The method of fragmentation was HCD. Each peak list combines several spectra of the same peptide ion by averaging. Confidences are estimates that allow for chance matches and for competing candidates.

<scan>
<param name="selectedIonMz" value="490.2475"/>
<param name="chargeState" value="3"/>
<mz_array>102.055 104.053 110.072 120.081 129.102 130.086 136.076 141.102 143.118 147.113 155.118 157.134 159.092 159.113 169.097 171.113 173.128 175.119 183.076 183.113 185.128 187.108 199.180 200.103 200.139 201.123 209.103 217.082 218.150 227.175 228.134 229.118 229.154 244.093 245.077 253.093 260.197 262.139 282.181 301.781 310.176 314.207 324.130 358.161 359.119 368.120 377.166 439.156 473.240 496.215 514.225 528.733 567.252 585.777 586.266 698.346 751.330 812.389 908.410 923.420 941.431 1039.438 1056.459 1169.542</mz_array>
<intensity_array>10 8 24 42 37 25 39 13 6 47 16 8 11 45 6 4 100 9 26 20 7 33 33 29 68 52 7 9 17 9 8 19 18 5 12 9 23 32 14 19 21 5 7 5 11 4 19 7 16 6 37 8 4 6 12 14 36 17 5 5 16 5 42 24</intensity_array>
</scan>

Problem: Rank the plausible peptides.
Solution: VSILDENIAHDDK (confidence 99%)

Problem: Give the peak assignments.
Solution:
- y1, 147.113
- y2, 262.139
- y3, 377.166
- y4, 514.225
- y6, 698.346
- y7, 812.389
- y8, 941.431
- y9, 1056.459
- y9^2+, 528.733
- y10, 1169.542
- b2, 187.108
- y1-H2O, 129.102
- y1-NH3, 130.086
- y4-H2O, 496.215
- y5-H2O, 567.252
- y8-H2O, 923.420
- y9-NH3, 1039.438
- b2-H2O, 169.097
- b3-H2O, 282.181
- a2, 159.113
- internal SIL, 314.207
- internal AHD, 324.130
- internal LDE, 358.161
- internal DEN, 359.119
- internal HDD, 368.120
- internal AHDD, 439.156
- imm. E, 102.055
- imm. H, 110.072